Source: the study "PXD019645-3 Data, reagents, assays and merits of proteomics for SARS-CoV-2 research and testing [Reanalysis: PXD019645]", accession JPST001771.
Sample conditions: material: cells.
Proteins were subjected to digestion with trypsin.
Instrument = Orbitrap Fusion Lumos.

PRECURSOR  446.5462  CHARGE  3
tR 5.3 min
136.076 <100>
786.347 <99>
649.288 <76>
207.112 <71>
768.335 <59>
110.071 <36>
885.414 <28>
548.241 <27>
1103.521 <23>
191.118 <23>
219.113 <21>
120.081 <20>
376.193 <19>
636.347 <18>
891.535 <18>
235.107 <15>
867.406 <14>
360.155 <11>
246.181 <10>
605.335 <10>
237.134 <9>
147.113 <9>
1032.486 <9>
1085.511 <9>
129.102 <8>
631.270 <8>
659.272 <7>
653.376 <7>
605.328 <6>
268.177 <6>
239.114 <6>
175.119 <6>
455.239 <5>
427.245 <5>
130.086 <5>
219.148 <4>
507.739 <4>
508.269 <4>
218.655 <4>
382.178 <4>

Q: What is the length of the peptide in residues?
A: Number of residues: 12.

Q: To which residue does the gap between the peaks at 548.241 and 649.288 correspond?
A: The residue mass of threonine (T) is 101.048, which matches the gap of 101.047.

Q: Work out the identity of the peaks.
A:
| m/z | ion |
|---|---|
| 175.119 | y1 +R |
| 376.193 | y3 +NS |
| 548.241 | y5 +GD |
| 649.288 | y6 +T |
| 786.347 | y7 +H |
| 885.414 | y8 +V |
| 1032.486 | y9 +F |
| 1103.521 | y10 +A |
| 235.107 | b2 +AY |
| 768.335 | y7-H2O |
| 867.406 | y8-H2O |
| 507.739 | y9-H2O(2+) |
| 1085.511 | y10-H2O |
| 207.112 | a2 |
| 191.118 | int. AF-CO |
| 219.113 | int. AF |
| 237.134 | int. VH |
| 239.114 | int. HT |
| 382.178 | int. YAF |
| 455.239 | int. AFVH |
| 110.071 | immonium H |
| 120.081 | immonium F |
| 136.076 | immonium Y |

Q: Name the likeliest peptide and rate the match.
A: AYAFVHTGDNSR
Reliability: very strong, 99%

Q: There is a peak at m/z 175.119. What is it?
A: Ion y1 is the peak at m/z 175.119: the last residue (R), charge 1+.

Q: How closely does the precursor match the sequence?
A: The error is +0.6 ppm relative to the theoretical m/z of 446.5459.

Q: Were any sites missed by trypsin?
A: Count: 0.

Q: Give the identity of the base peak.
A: Identity of m/z 136.076: immonium Y - the immonium ion of tyrosine.